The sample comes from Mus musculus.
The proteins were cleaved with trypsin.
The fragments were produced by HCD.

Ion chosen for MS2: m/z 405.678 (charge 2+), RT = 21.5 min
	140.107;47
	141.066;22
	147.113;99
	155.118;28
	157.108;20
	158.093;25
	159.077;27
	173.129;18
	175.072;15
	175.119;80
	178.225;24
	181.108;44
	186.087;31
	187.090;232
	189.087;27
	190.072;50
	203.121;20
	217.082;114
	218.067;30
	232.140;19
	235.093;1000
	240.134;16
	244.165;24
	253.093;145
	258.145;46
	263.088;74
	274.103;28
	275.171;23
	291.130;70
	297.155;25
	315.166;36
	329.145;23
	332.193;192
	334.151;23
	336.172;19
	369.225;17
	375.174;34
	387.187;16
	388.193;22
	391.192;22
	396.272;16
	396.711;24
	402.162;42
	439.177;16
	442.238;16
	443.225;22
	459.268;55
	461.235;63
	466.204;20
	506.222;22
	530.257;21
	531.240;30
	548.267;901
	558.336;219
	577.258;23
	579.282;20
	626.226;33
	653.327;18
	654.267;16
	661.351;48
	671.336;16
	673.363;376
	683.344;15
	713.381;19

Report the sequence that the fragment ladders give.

The precursor ion (m/z 405.678, charge 2+) has a neutral mass of 809.341 Da.

The y series is read from the C-terminus and starts from water plus a proton (19.018):
y1 147.113: +128.095 = K
y2 275.171: +128.058 = Q
y3 332.193: +57.022 = G
y4 461.235: +129.042 = E
y5 548.267: +87.032 = S
y6 661.351: +113.084 = L/I
The gap from the last y ion to the whole peptide (MH+) is 149.00, which corresponds to C(+45.99)

It matches C[+45.9877]ISEGQK, which is 809.341 Da by calculation. The mass differences alone cannot distinguish L from I.

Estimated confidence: near certain
Marked peaks: 235.093: a2; 548.267: y5; 332.193: y3; 217.082: SE internal; 147.113: y1; 263.088: b2; 461.235: y4; 661.351: y6; 258.145: y2-NH3; 402.162: SEGQ internal; 315.166: y3-NH3; 186.087: GQ internal; 531.240: y5-NH3; 274.103: SEG internal; 189.087: SE-CO internal; 158.093: GQ-CO internal; 275.171: y2; 443.225: y4-H2O; 530.257: y5-H2O; 387.187: ISEG internal